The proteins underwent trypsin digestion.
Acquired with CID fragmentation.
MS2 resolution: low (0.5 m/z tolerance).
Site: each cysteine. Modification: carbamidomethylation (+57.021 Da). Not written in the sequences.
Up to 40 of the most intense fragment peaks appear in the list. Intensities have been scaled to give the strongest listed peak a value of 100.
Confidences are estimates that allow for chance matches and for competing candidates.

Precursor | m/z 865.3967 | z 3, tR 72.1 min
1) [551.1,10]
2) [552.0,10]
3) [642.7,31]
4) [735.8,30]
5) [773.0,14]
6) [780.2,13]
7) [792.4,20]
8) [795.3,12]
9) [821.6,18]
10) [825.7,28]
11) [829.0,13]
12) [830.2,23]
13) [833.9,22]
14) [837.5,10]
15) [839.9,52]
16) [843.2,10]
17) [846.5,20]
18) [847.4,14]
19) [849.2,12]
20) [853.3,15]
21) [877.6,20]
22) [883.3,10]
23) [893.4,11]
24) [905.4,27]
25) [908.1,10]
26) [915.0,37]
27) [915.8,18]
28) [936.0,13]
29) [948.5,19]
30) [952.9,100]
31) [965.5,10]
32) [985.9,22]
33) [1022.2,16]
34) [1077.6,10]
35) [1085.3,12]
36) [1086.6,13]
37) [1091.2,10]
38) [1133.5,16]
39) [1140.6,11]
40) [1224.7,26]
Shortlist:
- RAGAEGSSNVFSM[Oxidation]FDQ[Deamidated]TQIQEFK, probability 0.55
- RAGAEGSSN[Deamidated]VFSM[Oxidation]FDQTQIQEFK, probability 0.15
The peaks do not settle the modification site.
Measured neutral mass: 2593.168 Da
Peak identities under the best match: 551.1 [y4]; 642.7 [y10^2]; 792.4 [y6]; 830.2 [b9]; 883.3 [y14^2]; 893.4 [y7]; 1022.2 [y8 or b19^2]; 1077.6 [b20-18^2]; 1086.6 [b20^2]; 1224.7 [b22^2]